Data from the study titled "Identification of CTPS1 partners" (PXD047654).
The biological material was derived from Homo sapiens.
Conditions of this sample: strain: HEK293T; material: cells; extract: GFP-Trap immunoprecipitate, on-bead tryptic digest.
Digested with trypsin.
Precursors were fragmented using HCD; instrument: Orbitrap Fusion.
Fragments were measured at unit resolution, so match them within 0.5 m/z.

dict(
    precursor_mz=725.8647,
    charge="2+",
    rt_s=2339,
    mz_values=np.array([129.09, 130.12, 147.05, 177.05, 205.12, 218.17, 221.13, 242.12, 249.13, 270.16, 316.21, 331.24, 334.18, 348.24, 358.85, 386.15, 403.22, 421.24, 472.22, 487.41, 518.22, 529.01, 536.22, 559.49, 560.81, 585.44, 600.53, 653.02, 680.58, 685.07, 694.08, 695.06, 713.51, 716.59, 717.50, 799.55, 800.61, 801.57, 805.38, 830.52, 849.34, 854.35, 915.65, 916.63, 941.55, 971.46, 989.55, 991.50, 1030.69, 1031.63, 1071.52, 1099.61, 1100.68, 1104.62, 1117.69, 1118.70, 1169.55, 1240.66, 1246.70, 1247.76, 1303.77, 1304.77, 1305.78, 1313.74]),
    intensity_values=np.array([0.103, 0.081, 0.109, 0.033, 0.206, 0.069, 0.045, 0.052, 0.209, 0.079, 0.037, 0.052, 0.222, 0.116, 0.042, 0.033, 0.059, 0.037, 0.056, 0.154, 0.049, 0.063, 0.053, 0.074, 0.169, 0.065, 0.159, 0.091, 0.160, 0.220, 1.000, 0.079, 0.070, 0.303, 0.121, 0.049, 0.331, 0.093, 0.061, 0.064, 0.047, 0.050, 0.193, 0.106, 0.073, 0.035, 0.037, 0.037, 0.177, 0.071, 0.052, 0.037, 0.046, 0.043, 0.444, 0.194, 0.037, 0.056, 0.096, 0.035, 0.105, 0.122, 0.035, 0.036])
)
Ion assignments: 147.05 = y1 | 218.17 = y2 | 331.24 = y3 | 487.41 = y4 | 600.53 = y5 | 713.51 = y6 | 800.61 = y7 | 915.65 = y8 | 1030.69 = y9 | 1117.69 = y10 | 559.49 = y10 2+ | 1246.70 = y11 | 1303.77 = y12 | 205.12 = b2 | 334.18 = b3 | 421.24 = b4 | 536.22 = b5 | 560.81 = b10 2+ | 1304.77 = b12 | 129.09 = y1-H2O | 1099.61 = y10-H2O | 1100.68 = y10-NH3 | 316.21 = b3-H2O | 403.22 = b4-H2O | 518.22 = b5-H2O | 177.05 = a2 | 716.59 = parent-H2O 2+ | 801.57 = y7 isotope | 916.63 = y8 isotope | 1031.63 = y9 isotope | 1118.70 = y10 isotope | 1247.76 = y11 isotope | 1305.78 = b12 isotope
Match: M[Oxidation]GESDDSILRLAK
Assignment confidence: confident
PTMs: oxidation on M1 | Elemental formula: C59H103N17O23S | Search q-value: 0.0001 | Source protein: Small ribosomal subunit protein eS21 (RPS21, P63220) | Position in protein: 62-74 | Protein's organism: Homo sapiens | Measured neutral mass: 1449.715 Da | Stretches of unproven order: none